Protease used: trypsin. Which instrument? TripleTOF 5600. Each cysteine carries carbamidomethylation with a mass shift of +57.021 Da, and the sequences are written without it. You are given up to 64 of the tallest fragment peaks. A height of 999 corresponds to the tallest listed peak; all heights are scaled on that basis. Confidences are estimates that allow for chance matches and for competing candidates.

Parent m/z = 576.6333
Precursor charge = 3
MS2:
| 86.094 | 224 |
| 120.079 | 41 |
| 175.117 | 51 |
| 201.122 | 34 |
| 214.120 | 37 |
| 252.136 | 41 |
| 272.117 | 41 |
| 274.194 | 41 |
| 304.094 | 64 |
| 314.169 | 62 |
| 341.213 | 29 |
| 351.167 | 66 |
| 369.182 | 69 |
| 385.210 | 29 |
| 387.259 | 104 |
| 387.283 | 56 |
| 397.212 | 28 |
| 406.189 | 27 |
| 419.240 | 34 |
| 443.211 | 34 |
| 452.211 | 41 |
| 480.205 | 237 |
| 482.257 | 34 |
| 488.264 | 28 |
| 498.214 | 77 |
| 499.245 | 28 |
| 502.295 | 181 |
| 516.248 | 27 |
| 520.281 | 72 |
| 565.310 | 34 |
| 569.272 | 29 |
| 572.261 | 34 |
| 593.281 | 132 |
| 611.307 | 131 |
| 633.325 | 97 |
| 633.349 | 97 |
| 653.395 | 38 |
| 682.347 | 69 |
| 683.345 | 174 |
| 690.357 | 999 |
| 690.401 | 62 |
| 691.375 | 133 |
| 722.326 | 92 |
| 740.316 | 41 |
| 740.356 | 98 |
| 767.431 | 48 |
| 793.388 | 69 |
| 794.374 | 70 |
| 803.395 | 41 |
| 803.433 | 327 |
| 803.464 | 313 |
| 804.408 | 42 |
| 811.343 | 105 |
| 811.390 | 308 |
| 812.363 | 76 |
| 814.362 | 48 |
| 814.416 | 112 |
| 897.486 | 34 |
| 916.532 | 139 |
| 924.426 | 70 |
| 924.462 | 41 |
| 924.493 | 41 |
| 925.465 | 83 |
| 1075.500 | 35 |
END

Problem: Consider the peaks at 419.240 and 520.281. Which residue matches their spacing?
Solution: The two peaks differ by 101.041; this matches threonine (T), residue mass 101.048.

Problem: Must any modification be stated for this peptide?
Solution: Modifications to report: none.

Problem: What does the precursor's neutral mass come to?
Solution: Using (m/z − 1.00728) × 3, the mass is 1726.878 Da.

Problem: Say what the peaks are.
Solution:
y1 +R 175.12
y3 +ML 419.24
y4 +T 520.28
y5 +Y 683.35
y8 +NFM 1075.50
b2 +VN 214.12
b6 653.40
b7 +N 767.43
y4-NH3++ 252.14
y9-H2O++ 593.28
b8-NH3 897.49
imm. L/I 86.09
imm. F 120.08

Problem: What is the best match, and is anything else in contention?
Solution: VNVVLQNFMYTMLR
Reliability: high, 90%
Apparently also in the isolation window: EPAAEIEALLGMDLVR/3 at m/z 576.31, with b5 498.21, y4 502.30, y6 690.36, y7 803.43, b9 924.46